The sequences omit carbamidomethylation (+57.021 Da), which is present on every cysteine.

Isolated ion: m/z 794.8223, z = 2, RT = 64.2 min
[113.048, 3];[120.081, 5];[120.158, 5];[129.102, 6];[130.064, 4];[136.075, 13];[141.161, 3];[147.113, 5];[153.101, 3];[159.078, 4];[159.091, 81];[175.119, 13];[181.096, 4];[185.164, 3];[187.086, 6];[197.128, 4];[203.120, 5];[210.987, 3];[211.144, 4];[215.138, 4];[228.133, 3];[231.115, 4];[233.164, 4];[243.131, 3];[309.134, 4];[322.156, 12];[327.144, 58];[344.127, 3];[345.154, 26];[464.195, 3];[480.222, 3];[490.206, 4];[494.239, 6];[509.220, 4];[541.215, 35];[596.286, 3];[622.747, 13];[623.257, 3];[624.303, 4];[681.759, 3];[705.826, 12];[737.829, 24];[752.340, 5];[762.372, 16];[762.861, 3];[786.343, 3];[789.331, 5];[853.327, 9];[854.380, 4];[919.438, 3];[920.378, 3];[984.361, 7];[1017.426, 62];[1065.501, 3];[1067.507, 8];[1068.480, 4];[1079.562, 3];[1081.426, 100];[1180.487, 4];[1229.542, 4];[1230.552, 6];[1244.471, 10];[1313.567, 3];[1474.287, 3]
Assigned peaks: 175.119 -> y1; 494.239 -> y4; 853.327 -> y7; 984.361 -> y8; 1081.426 -> y9; 541.215 -> y9++; 1244.471 -> y10; 622.747 -> y10++; 159.078 -> b2; 345.154 -> b3; 789.331 -> y7-CH4SO; 920.378 -> y8-CH4SO; 1017.426 -> y9-CH4SO; 509.220 -> y9-CH4SO++; 1180.487 -> y10-CH4SO; 327.144 -> b3-H2O; 490.206 -> b4-H2O; 344.127 -> int. PMD; 136.075 -> immonium Y; 159.091 -> immonium W
Candidate: GTWYPMDEDM(ox)TAR, probability 0.98
Mods: oxidation on M10
Theoretical neutral mass: 1587.6334 Da
Error: -2.1 ppm
Intensity explained: 67%
Source protein: Acetyl-coenzyme A carboxylase carboxyl transferase subunit beta, chloroplastic (accD, P12217)
Location: 92-104
Species: Marchantia polymorpha
Residues whose order the peaks leave open: G1-T2, D7-D9, M10-A12

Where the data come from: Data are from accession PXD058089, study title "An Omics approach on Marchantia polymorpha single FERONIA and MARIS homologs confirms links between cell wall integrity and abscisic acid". The sample was sourced from Marchantia polymorpha. Recorded for this sample: run type: fraction series; material: thallus with rhizoids; pooled conditions: Tak-1, Tak-2, Mpfer-1, Mpmri-1; extract: strong cation exchange fractionation; fraction: SCX fraction 5. Digestion was done with trypsin. Acquired on Q Exactive Plus with HCD.